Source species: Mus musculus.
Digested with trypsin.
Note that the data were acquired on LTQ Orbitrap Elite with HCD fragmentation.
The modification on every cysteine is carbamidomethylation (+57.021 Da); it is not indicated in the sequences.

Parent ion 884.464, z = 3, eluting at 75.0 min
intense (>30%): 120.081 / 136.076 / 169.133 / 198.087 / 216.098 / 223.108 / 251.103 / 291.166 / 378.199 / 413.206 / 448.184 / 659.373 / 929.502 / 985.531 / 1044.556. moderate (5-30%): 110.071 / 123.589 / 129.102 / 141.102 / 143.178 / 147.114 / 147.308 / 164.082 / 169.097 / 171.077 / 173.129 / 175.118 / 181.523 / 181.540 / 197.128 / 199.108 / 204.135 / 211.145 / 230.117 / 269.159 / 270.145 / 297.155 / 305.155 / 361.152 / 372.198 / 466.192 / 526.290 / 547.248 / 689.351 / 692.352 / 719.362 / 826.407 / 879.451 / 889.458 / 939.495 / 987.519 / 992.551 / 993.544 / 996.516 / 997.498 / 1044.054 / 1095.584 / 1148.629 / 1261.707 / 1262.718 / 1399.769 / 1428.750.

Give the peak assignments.
147.114 [y1], 204.135 [y2], 291.166 [y3], 378.199 [y4], 659.373 [y7], 879.451 [y9], 992.551 [y10], 1148.629 [y12], 1261.707 [y13], 1044.054 [y20++], 251.103 [b2], 466.192 [b4], 129.102 [y1-H2O], 448.184 [b4-H2O], 547.248 [b5-H2O], 223.108 [a2], 413.206 [PVSE internal], 526.290 [PVSEI internal], 689.351 [PVSEIY internal], 110.071 [immonium H], 136.076 [immonium Y], 1262.718 [y13 isotope]

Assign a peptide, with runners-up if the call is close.
SYNTVPVSEIYHLGVLGYPALSSGK
Posterior probability: 99%

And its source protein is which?
Tripartite motif-containing protein 30A (Trim30a, P15533), residues 325 to 349 (not unique: other genes encoding it, 1).

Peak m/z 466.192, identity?
The peak at m/z 466.192 comes from b4, that is, the first 4 residues (SYNT), charge 1+.

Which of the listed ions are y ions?
y1, y2, y3, y4, y7, y9, y10, y12, y13 and y20.

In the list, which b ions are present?
b2 and b4.